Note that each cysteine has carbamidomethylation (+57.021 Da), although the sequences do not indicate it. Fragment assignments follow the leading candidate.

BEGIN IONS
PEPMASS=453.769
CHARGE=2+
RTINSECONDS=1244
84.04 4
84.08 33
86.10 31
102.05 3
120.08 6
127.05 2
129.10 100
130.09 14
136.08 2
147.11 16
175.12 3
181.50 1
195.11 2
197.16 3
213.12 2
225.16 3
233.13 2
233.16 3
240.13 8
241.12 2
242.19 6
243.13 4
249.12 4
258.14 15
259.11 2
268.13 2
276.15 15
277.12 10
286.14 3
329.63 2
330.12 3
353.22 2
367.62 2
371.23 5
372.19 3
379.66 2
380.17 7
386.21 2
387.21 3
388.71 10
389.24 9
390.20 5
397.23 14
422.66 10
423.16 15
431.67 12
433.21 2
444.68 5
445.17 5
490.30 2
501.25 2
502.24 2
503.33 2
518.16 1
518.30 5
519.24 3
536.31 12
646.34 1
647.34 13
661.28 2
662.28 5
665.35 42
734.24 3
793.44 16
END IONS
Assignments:
147.11  y_1
276.15  y_2
389.24  y_3
536.31  y_4
665.35  y_5
793.44  y_6
397.23  y_6++
242.19  b_2
371.23  b_3
518.30  b_4
129.10  y_1-H2O
130.09  y_1-NH3
258.14  y_2-H2O
647.34  y_5-H2O
388.71  y_6-NH3++
225.16  b_2-NH3
353.22  b_3-H2O
490.30  a_4
243.13  internal-IE
249.12  internal-EF-CO
259.11  internal-EF-H2O
277.12  internal-EF
372.19  internal-EFI-H2O
390.20  internal-EFI
519.24  internal-EFIE
84.04  imm. E-H2O
84.08  imm. K-NH3
86.10  imm. L/I
102.05  imm. E
120.08  imm. F
Sequence: LKEFIEK, probability 99%
Modifications: none
Molecular formula: C43H71N9O12
Explained intensity: 76%
Backbone bonds with an ion: 6 of 6
Residues the ladder does not order: none

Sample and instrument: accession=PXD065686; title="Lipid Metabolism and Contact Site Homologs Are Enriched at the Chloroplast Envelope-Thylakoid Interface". Species sampled: Lathyrus oleraceus. Experimental condition: material: chloroplast membrane fraction; extract: sucrose gradient membrane fraction, in-gel tryptic digest. Digestion enzyme: trypsin. Instrument for these spectra: Orbitrap Eclipse.